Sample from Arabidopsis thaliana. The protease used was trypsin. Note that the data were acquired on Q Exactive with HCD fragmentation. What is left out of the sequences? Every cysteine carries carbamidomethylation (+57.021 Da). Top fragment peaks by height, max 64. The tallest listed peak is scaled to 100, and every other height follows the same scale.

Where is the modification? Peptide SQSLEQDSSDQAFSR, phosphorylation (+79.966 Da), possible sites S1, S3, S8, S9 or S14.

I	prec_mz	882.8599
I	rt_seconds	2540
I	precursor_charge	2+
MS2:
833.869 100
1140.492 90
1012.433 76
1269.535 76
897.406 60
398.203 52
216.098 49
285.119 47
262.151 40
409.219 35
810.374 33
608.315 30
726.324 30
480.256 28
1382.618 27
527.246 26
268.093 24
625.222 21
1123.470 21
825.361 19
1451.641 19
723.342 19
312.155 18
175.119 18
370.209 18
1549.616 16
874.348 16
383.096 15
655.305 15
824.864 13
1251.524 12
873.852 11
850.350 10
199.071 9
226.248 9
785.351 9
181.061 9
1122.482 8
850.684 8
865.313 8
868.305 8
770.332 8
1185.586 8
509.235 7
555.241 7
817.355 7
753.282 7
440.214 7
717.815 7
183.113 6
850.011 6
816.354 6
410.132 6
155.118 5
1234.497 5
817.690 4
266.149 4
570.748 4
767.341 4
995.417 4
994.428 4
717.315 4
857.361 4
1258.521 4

S3 accounts for b2 at 216.098 and y13 at 1549.616, which S1 cannot do. The evidence from y9 at 1012.433, y10 at 1140.492 and y11 at 1269.535 fits S3 and not S8. y9 at 1012.433, y10 at 1140.492 and y11 at 1269.535: consistent with S3, not with S9. The site of modification is S3; the peptide is SQS(ph)LEQDSSDQAFSR.

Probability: 0.99
What each peak is: [(833.869, "precursor-H3PO4 2+"), (1140.492, "y10"), (1012.433, "y9"), (1269.535, "y11"), (897.406, "y8"), (398.203, "b4-H3PO4"), (216.098, "b2"), (285.119, "b3-H3PO4"), (262.151, "y2"), (409.219, "y3"), (810.374, "y7"), (608.315, "y5"), (726.324, "y13-H3PO4 2+"), (480.256, "y4"), (1382.618, "y12"), (527.246, "b5-H3PO4"), (625.222, "b5"), (1123.470, "y10-NH3"), (1451.641, "y13-H3PO4"), (723.342, "y6"), (175.119, "y1"), (1549.616, "y13"), (874.348, "precursor-NH3 2+"), (383.096, "b3"), (655.305, "b6-H3PO4"), (1251.524, "y11-H2O"), (873.852, "precursor-H2O 2+"), (199.071, "b2-NH3"), (1122.482, "y10-H2O"), (868.305, "b7"), (770.332, "b7-H3PO4"), (753.282, "b6"), (410.132, "int(S(ph)LE)"), (570.748, "y10 2+"), (994.428, "y9-H2O"), (857.361, "b8-H3PO4"), (1258.521, "b12-H3PO4")]